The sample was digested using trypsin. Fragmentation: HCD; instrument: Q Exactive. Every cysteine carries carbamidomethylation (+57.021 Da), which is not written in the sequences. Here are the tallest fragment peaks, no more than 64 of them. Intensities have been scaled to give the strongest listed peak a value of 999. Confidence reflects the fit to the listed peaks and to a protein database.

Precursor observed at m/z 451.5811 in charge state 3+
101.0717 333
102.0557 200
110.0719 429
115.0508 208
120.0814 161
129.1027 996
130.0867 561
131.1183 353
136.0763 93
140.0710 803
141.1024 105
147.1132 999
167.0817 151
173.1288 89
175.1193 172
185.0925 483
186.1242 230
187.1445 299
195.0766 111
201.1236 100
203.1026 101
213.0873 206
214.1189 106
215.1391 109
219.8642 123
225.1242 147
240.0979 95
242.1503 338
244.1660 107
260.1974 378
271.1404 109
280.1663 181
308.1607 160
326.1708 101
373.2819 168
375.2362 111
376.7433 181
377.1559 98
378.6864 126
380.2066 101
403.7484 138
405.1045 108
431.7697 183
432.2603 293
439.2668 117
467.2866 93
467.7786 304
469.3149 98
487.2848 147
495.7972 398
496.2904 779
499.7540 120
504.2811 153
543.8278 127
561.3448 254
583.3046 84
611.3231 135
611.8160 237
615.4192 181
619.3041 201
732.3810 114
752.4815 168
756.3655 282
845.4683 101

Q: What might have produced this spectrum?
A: IQLK(gg)HDESIR
Confidence: 99%

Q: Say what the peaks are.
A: 101.0717 [imm Q], 102.0557 [imm E], 110.0719 [imm H], 175.1193 [y_1], 225.1242 [b_2-NH3], 242.1503 [b_2], 375.2362 [y_3], 378.6864 [y_6^2+], 499.7540 [y_7^2+], 504.2811 [y_4], 611.3231 [y_9-H2O^2+], 611.8160 [y_9-NH3^2+], 619.3041 [y_5], 756.3655 [y_6]

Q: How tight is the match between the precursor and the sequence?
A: +0.5 ppm, based on a calculated m/z of 451.5809.